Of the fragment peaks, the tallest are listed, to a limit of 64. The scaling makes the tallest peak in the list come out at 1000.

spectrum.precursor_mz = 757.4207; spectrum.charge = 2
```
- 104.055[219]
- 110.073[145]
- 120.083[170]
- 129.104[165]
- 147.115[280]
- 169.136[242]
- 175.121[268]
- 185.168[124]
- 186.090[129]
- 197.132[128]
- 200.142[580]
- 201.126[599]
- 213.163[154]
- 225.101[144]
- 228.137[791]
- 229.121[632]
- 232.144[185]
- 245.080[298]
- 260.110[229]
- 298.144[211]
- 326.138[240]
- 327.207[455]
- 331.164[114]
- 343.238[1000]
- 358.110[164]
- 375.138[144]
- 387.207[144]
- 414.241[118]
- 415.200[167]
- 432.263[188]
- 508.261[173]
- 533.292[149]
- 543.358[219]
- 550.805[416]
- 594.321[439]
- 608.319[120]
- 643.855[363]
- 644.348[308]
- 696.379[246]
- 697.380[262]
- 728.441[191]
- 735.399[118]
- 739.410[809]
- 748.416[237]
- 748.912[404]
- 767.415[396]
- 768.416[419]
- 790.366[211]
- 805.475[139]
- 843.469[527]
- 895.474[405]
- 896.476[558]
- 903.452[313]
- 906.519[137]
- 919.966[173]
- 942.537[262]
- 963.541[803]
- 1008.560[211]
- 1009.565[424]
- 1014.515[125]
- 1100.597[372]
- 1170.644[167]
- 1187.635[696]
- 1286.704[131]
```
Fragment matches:
175.121,y1 +R
508.261,y4 +TTM
805.475,y7 +ALI
906.519,y8 +T
963.541,y9 +G
1100.597,y10 +H
550.805,y10++
1187.635,y11 +S
594.321,y11++
1286.704,y12 +V
643.855,y12++
228.137,b2 +NL
327.207,b3 +V
414.241,b4 +S
608.319,b6 +HG
533.292,b5-H2O
200.142,a2
748.416,precursor-H2O++
748.912,precursor-NH3++
104.055,immonium M
110.073,immonium H
Proposed peptide: NLVSHGTALITTMR
Match confidence: almost certain
Elemental formula: C64H112N20O20S | Calculated mass: 1512.8082 Da | Error: +12.3 ppm | Cleavages seen: 8 of 13 | Neutral mass: 1512.827 Da | Stretches of unproven order: N1-L2, A8-I10, T11-M13
Likely co-fragmented peptide: EDMQLQATYSLGR (2+), giving y2 232.144, b2 245.080, y4 432.263, y6 696.379, y7 767.415, y8 895.474, y9 1008.560

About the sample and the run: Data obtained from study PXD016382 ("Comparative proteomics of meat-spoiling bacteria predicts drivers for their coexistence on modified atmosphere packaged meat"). Sample details: material: bacterial cells; medium: meat simulation medium; time: exponential growth phase. The protease here was trypsin. MS instrument: Q Exactive HF-X | fragmentation: HCD.